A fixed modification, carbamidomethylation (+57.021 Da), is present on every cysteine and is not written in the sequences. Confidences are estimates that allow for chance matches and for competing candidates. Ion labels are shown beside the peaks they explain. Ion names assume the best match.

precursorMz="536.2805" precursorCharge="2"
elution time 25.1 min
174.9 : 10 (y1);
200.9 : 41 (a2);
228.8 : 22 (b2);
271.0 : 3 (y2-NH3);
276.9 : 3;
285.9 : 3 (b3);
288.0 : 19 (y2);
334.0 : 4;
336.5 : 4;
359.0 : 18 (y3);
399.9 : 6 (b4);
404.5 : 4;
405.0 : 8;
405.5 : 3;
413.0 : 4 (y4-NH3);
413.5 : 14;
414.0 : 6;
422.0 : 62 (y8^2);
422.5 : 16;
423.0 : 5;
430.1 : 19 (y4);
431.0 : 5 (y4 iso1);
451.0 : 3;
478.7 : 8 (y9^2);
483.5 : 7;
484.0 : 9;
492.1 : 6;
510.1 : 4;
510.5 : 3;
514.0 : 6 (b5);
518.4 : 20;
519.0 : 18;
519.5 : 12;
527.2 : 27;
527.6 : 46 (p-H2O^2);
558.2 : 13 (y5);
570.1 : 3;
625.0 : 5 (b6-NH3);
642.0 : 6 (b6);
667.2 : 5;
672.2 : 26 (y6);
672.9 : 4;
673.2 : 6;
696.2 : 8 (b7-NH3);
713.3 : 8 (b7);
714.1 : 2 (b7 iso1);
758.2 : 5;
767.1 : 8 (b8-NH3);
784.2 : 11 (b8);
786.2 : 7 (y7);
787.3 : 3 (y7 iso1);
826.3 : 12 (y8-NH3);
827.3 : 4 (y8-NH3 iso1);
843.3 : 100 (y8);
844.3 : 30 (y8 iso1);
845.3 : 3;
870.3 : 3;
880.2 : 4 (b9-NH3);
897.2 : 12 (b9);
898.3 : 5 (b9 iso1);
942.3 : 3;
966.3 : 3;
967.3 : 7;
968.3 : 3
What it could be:
* DIGNNQAALR - 99%
Mods: none; Elemental formula: C43H74N16O16; Precursor error: -0.4 ppm; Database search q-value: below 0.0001; Observed mass: 1070.546 Da; Residues whose order the peaks leave open: none

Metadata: The sample was taken from Rhizobium cf. leguminosarum. The study examines how Rhizobium leguminosarum metabolises sulfoquinovose by comparing whole-cell proteomes of cultures grown with and without sulfoquinovose. Five biological replicates per growth condition were analysed by label-free quantification. Sample conditions: material: whole cell lysate; treatment: sulfoquinovose. Protease used: trypsin. Peptides were fragmented with CID and the spectra were recorded on LTQ Orbitrap Elite. The fragment scans are low resolution (about ±0.5 m/z).